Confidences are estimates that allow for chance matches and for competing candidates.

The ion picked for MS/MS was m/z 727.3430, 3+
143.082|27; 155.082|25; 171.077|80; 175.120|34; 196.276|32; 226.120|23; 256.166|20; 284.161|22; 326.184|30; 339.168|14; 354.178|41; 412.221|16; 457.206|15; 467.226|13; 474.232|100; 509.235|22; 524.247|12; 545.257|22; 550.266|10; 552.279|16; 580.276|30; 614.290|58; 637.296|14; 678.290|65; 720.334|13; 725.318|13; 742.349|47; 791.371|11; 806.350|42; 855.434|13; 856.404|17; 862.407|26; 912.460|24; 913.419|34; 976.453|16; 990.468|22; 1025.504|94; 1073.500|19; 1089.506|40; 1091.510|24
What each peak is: 175.120 y(1) | 474.232 y(4) | 678.290 y(6) | 806.350 y(7) | 976.453 y(9) | 1089.506 y(10) | 545.257 y(10)++ | 155.082 b(2) | 226.120 b(3) | 354.178 b(5) | 467.226 b(6) | 524.247 b(7) | 791.371 b(10) | 862.407 b(11) | 990.468 b(13) | 1091.510 b(14) | 457.206 y(4)-NH3 | 614.290 y(6)-CH4SO | 742.349 y(7)-CH4SO | 855.434 y(8)-CH4SO | 912.460 y(9)-CH4SO | 1025.504 y(10)-CH4SO | 1073.500 b(14)-H2O | 326.184 a(5) | 143.082 internal-AA | 171.077 internal-P(ox)G | 284.161 internal-P(ox)GL | 339.168 internal-AP(ox)GP | 412.221 internal-P(ox)GLQ | 509.235 internal-P(ox)GPP(ox)GA
Peptide candidates:
* GPAGAP(ox)GPP(ox)GAAGTP(ox)GLQGM(ox)P(ox)GER [65%]
* GPAGAP(ox)GP(ox)PGAAGTP(ox)GLQGM(ox)P(ox)GER [10%]
* none of these [25%]
Same sequence; the site is what is uncertain.
Observed mass: 2179.007 Da

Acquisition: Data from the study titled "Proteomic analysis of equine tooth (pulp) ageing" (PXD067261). Organism(s): Equus caballus. Sample details: material: dental pulp of cheek tooth; extract: guanidine hydrochloride extract. Cleavage enzyme: trypsin. Instrument for these spectra: Q Exactive HF.